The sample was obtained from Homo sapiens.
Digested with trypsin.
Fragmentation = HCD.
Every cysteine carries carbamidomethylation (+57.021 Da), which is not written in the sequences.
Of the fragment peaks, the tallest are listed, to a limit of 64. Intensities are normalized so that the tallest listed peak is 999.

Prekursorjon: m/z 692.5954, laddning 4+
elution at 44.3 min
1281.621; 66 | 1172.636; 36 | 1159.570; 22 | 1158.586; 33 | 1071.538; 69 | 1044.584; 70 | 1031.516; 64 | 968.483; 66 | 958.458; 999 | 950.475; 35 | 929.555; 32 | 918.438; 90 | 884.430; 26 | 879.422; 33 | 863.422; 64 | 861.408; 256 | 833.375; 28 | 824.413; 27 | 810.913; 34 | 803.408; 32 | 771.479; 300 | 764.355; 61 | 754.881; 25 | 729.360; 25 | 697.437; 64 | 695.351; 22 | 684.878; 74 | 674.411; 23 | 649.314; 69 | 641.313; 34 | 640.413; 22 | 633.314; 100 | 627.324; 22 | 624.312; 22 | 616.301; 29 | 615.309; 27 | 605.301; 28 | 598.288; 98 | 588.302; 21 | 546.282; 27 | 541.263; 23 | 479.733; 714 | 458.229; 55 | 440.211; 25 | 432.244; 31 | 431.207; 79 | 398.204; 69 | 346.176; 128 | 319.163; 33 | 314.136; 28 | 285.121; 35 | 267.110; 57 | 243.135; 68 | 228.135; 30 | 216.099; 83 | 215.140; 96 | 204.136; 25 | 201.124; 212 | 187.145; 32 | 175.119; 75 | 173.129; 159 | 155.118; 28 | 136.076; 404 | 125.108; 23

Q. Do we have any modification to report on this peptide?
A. Modifications to report: none.

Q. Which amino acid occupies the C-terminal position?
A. Arginine (R).

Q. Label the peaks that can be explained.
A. Y immonium (136.076); a2+ (173.129); y1+ (175.119); b2+ (201.124); NT internal (216.099); IN internal (228.135); PTD internal (314.136); b3-H2O+ (346.176); y7++ (431.207); y8++ (479.733); PTDIN internal (541.263); y4+ (546.282); y5-H2O+ (615.309); y5+ (633.314); b12++ (641.313); b6+ (695.351); b14++ (754.881); y6+ (764.355); y7+ (861.408); b9-H2O+ (950.475); y8+ (958.458); b9+ (968.483); y9+ (1071.538); y10+ (1158.586); b12+ (1281.621)

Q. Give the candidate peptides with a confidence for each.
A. LSYPPHSVSPTDINTSLPPMSSFHR
Confidence: 99%